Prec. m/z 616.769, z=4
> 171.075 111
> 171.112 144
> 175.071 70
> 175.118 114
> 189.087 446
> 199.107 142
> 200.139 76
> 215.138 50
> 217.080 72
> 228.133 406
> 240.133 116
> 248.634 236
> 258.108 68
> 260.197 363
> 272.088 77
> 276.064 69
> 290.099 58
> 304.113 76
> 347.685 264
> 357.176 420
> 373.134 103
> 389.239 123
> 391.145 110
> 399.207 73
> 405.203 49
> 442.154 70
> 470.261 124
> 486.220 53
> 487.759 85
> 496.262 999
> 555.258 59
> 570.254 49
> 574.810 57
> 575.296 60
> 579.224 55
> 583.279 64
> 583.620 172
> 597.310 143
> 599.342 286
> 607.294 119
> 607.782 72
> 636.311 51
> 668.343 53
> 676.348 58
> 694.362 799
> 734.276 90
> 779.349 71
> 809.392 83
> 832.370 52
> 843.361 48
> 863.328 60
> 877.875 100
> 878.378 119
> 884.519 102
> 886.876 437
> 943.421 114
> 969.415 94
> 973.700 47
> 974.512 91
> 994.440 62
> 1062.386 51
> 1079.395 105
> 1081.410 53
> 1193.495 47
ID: TSSSDTLSEEKNSEC[+57.0215]DPTPSHR
Estimated confidence: 0.99
Modified residues: carbamidomethylation on C15; Molecular formula: C96H154N30O44S; Theoretical neutral mass: 2463.0456 Da; Explained intensity: 58%; Measured neutral mass: 2463.047 Da
Explained peaks:
175.12 y1
399.21 y3
496.26 y4
248.63 y4 2+
597.31 y5
694.36 y6
347.69 y6 2+
809.39 y7
405.20 y7 2+
969.42 y8
843.36 y14 2+
886.88 y15 2+
943.42 y16 2+
189.09 b2
579.22 b6
676.35 y6-H2O
877.88 y15-H2O 2+
171.08 b2-H2O
258.11 b3-H2O
171.11 PT-CO internal
175.07 SS internal
199.11 PT internal
215.14 TL internal
217.08 DT internal
272.09 SSD-H2O internal
276.06 C[+57.0215]D internal
290.10 SSD internal
304.11 SDT internal
391.15 SSDT internal
878.38 y15-H2O 2+ isotope

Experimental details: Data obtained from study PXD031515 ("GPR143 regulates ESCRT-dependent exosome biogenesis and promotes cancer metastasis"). The biological material was derived from Homo sapiens. The instrument used was Q Exactive.